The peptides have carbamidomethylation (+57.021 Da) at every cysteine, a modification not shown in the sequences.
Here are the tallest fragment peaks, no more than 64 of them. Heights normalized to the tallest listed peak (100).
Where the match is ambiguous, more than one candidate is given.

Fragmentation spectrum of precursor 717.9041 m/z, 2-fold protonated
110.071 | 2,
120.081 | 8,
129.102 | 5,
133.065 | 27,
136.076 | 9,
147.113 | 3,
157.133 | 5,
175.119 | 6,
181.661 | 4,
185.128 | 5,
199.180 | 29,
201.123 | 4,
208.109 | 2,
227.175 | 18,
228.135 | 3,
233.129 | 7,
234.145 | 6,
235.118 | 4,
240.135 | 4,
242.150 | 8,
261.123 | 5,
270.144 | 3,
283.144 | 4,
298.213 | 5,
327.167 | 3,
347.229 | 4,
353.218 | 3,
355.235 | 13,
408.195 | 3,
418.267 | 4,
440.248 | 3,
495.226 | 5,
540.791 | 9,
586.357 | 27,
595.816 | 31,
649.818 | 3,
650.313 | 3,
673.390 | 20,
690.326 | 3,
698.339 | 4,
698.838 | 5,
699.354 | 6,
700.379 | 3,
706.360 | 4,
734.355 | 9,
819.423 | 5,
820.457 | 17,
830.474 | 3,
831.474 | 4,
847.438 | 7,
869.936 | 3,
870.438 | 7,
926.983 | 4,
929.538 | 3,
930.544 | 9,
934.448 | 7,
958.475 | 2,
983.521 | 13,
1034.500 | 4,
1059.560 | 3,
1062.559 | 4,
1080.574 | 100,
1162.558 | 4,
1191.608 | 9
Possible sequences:
#1 ILQPYFSPAALSK [near certain]
Modified residues: none; Calculated mass: 1433.7919 Da; Mass error: +1.3 ppm; Intensity explained: 70%; Backbone bonds with an ion: 10 of 12; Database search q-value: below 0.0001; Protein match: Cytochrome P450 143 (cyp143, P9WPL3); Location: 97-109; Taxon: Mycobacterium tuberculosis; Observed mass: 1433.794 Da; Order taken from the database: P8-A9
Identified fragments:
147.113 → y1 +K
234.145 → y2 +S
347.229 → y3 +L
418.267 → y4 +A
586.357 → y6 +PA
673.390 → y7 +S
820.457 → y8 +F
983.521 → y9 +Y
1080.574 → y10 +P
540.791 → y10 2+
227.175 → b2 +IL
355.235 → b3 +Q
129.102 → y1-H2O
1062.559 → y10-H2O
1191.608 → y11-NH3
595.816 → y11-H2O 2+
199.180 → a2
157.133 → internal-AL-CO
185.128 → internal-AL
201.123 → internal-LS
233.129 → internal-PY-CO
240.135 → internal-PAA
242.150 → internal-LQ
261.123 → internal-PY
327.167 → internal-SPAA
353.218 → internal-PAAL
408.195 → internal-PYF
440.248 → internal-PAALS
495.226 → internal-PYFS
120.081 → imm. F
136.076 → imm. Y

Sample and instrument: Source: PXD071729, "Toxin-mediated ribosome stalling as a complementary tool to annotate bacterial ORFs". organism=Mycobacterium tuberculosis H37Rv. Proteins were digested with trypsin. Acquisition was done on Orbitrap Eclipse.